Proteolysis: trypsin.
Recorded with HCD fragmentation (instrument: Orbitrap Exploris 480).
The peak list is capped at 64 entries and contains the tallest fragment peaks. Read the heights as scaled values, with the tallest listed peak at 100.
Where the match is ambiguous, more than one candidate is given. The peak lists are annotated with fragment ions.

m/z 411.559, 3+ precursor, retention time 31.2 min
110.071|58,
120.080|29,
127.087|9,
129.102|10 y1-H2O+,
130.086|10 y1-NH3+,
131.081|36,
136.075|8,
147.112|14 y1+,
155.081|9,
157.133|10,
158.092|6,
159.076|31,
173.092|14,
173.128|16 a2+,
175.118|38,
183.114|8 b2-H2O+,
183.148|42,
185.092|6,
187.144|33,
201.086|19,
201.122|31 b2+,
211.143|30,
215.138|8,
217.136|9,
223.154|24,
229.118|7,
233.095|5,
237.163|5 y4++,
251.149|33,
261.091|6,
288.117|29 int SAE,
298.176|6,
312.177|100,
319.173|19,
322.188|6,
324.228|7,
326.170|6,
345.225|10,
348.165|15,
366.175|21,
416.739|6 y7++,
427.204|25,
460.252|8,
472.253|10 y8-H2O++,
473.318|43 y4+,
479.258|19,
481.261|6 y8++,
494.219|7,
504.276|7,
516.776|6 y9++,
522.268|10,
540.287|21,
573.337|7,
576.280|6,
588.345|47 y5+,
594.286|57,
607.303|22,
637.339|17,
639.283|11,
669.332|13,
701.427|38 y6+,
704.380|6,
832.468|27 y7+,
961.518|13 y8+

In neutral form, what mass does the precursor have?
The m/z less the proton mass (1.00728), all multiplied by 3, is 1231.655 Da.

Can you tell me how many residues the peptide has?
11 amino acid residues.

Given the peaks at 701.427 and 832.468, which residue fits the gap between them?
Here the gap is 131.041, a match for methionine (M) with its residue mass of 131.040.

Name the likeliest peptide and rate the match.
LSAEMLN(+0.98)GIRK (confidence 99%)

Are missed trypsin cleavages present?
Yes, 1: after R10.

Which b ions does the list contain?
b2.